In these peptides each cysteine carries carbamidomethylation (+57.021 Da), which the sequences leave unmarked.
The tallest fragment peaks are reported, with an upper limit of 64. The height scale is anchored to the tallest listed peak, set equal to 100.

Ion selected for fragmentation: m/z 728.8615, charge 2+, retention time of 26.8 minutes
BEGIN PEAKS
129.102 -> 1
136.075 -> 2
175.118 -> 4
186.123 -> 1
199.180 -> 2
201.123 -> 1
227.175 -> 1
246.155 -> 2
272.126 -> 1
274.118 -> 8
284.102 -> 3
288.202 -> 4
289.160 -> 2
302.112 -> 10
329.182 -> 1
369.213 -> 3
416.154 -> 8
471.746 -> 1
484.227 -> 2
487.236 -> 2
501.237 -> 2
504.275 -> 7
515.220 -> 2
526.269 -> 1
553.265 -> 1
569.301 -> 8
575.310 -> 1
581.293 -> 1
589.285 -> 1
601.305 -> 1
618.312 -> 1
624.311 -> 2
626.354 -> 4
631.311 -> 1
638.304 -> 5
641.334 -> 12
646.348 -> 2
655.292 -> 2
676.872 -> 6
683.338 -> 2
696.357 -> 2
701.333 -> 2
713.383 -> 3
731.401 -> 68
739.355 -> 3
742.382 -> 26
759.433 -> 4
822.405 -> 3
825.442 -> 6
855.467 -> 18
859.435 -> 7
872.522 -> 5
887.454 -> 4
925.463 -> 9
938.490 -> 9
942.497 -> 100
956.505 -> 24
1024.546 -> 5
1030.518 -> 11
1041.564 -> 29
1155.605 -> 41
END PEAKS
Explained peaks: 175.118 is y1 +R, 288.202 is y2 +L, 504.275 is y4 +SE, 641.334 is y5 +H, 742.382 is y6 +T, 855.467 is y7 +L, 942.497 is y8 +S, 471.746 is y8^2, 1041.564 is y9 +V, 1155.605 is y10 +N, 302.112 is b2 +DW, 416.154 is b3 +N, 515.220 is b4 +V, 624.311 is y5-NH3, 925.463 is y8-NH3, 1024.546 is y9-NH3, 569.301 is y10-H2O^2, 284.102 is b2-H2O, 274.118 is a2, 201.123 is internal SL
Putative peptide: DWNVSLTHSELR
Chance of being right: 99%
Modifications: none | Calculated monoisotopic mass: 1455.7106 Da | Bond coverage: 9 of 11 | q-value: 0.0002 | Neutral mass: 1455.708 Da | Residues the ladder does not order: D1-W2, S9-E10

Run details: organism=Polytomella sp. SAG 198.80. Digest: trypsin. Spectrometer: Q Exactive HF.